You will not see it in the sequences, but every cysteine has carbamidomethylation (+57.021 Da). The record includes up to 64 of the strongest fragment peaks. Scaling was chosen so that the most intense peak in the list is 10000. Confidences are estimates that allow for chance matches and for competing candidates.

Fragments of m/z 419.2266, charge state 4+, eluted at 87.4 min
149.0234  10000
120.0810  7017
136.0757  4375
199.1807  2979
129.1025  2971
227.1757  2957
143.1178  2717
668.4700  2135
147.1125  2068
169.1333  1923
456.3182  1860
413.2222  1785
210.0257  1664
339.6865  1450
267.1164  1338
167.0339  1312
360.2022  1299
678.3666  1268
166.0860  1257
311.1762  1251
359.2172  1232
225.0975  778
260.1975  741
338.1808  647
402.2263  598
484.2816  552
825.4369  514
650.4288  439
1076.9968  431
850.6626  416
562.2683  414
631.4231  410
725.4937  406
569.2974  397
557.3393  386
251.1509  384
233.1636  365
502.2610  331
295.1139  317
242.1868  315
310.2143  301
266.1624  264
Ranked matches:
* ILMYTNLFGHSHIK, probability 0.99
Modified residues: none
Formula: C78H120N20O19S
Monoisotopic mass: 1672.8759 Da
Mass error: +0.8 ppm
Cleavages seen: 7 of 13
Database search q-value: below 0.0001
Organism: Caenorhabditis elegans
Residues the ladder does not order: M3-L7, S11-H12
Explained peaks: 147.1125 -> y1, 260.1975 -> y2, 484.2816 -> y4, 311.1762 -> y5^2, 678.3666 -> y6, 339.6865 -> y6^2, 825.4369 -> y7, 413.2222 -> y7^2, 227.1757 -> b2, 129.1025 -> y1-H2O, 242.1868 -> y2-H2O, 199.1807 -> a2, 225.0975 -> int HS, 251.1509 -> int HI, 338.1808 -> int SHI, 120.0810 -> imm F, 136.0757 -> imm Y

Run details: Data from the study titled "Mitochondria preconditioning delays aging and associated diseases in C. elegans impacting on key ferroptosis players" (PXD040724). Sample from Caenorhabditis elegans. Experimental condition: material: whole worms; extract: tryptic digest of worm lysate. The proteins had been digested by trypsin. Acquired on Q Exactive.